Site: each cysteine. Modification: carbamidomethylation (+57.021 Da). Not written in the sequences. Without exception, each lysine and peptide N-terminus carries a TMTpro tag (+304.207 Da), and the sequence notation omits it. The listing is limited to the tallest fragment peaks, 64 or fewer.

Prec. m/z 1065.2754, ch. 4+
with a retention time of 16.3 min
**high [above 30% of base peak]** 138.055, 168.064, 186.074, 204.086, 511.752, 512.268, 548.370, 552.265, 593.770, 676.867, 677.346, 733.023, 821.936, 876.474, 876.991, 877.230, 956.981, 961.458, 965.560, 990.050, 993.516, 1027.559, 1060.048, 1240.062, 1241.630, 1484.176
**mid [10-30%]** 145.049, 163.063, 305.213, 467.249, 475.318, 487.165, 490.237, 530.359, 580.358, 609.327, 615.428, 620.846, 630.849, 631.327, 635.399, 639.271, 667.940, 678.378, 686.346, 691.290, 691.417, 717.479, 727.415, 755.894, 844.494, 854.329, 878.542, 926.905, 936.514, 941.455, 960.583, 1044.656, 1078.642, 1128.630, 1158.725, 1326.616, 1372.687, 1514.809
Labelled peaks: no assignments
ID: no confident match
Neutral mass: 4257.072 Da

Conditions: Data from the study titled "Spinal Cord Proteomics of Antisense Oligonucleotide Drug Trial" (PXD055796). Sample organism: Homo sapiens. Experimental condition: run type: fraction series; material: spinal cord tissue; extract: high-pH reversed-phase peptide fraction; fraction: 43. Cleaved with trypsin. These are HCD spectra acquired on Orbitrap Astral.